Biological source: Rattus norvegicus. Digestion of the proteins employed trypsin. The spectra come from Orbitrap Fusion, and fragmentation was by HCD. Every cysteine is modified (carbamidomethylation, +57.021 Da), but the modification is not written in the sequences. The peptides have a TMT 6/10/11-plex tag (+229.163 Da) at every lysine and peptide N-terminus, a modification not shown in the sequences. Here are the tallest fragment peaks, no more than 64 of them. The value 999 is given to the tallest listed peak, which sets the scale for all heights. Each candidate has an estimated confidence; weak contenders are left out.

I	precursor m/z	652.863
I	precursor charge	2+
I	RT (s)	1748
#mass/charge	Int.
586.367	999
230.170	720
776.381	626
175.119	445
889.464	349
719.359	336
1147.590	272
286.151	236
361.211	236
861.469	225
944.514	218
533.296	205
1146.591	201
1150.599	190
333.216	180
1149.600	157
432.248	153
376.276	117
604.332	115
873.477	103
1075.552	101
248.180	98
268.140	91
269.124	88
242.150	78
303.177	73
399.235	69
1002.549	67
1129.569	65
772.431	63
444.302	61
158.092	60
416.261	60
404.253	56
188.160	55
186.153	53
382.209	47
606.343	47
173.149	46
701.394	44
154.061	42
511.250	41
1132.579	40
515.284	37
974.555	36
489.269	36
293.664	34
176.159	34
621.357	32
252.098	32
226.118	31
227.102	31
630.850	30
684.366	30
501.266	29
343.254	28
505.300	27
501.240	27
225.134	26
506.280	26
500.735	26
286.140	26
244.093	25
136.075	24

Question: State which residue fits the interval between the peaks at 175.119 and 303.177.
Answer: The two peaks differ by 128.058; this matches glutamine (Q), residue mass 128.059.

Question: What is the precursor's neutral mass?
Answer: Neutral mass: 1303.711 Da; formula: (m/z − 1.00728) × 2.

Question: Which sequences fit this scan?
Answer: SPASM[Oxidation]GIIQR
Conf.: 95%

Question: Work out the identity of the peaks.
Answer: 158.092 = y1-17, 175.119 = y1, 230.170 = tag ion, 242.150 = internal IQ, 286.151 = y2-17, 303.177 = y2, 399.235 = y3-17, 416.261 = y3, 586.367 = y5, 719.359 = b5, 776.381 = b6, 861.469 = a7, 889.464 = b7, 974.555 = a8, 1002.549 = b8